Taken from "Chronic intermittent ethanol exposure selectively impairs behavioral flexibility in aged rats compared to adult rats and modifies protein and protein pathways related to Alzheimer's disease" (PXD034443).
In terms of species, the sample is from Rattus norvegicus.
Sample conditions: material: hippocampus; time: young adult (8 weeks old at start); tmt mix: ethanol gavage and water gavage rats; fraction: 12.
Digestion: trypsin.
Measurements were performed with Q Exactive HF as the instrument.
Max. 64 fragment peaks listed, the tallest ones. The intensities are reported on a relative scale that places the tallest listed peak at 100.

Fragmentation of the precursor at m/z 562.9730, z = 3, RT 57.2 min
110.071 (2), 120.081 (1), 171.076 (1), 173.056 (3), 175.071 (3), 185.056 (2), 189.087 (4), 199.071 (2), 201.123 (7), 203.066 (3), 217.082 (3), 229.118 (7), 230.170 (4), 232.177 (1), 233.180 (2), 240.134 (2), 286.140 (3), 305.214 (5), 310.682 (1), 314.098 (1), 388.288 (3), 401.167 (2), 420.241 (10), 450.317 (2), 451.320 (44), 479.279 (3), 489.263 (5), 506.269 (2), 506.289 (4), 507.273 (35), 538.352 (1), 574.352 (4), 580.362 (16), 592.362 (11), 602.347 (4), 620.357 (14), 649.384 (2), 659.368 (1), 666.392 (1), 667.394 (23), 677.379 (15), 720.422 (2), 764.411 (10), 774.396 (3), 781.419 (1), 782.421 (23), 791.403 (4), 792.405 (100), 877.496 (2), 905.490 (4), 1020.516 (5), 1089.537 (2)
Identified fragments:
mz,ion
173.056,internal-GD
175.071,internal-DS-CO
185.056,internal-DS-H2O
189.087,internal-SE-CO
199.071,internal-SE-H2O
201.123,internal-SI
203.066,internal-DS
217.082,internal-SE
229.118,internal-DI
286.140,internal-IGD
305.214,intact tag
401.167,internal-GDID
420.241,b1
451.320,y1
479.279,a2
489.263,b2-H2O
507.273,b2
580.362,y2
592.362,a3
602.347,b3-H2O
620.357,b3
649.384,y3-H2O
659.368,b4-H2O
667.394,y3
677.379,b4
764.411,y4-H2O
774.396,b5-H2O
782.421,y4
792.405,b5
877.496,y5-H2O
905.490,b6
1020.516,b7
1089.537,b8-H2O
ID: [+304.2071]-DSIGDIDSEK[+304.2071]
Reliability: 99%
Molecular formula: C59[13C]14H121N13[15N]4O27
Mass error: +0.2 ppm
Cleavages seen: 9 of 9
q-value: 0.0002